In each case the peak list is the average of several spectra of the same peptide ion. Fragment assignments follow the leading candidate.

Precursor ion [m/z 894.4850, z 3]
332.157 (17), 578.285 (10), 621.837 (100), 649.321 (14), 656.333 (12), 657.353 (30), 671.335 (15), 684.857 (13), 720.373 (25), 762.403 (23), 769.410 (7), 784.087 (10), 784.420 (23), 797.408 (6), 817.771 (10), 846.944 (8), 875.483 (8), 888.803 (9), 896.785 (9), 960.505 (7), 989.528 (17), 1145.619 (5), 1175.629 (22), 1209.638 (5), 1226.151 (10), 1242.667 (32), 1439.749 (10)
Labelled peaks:
  578.285 y5
  649.321 y6 +A
  762.403 y7 +L
  875.483 y8 +I
  989.528 y9 +N
  1145.619 y11 +GV
  1242.667 y12 +P
  621.837 y12²⁺
  657.353 y13²⁺ +A
  1175.629 y22²⁺
  784.087 y22³⁺
  1226.151 y23²⁺ +T
  817.771 y23³⁺
  332.157 b3 +MVT
  671.335 b6 +PEI
  784.420 b7 +L
  684.857 b12²⁺
  1439.749 b13 +A
  720.373 b13²⁺
  797.408 b15²⁺ +PG
  846.944 b16²⁺ +V
  960.505 b18²⁺ +NI
  888.803 p-NH3³⁺
Sequence: MVTPEILKPDMIAPGVNILASWTGK, 99%
Modifications: none
Formula: C122H201N29O34S2
Theoretical neutral mass: 2680.4332 Da

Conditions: The origin of the sample is Zea mays. Frag. method: CID.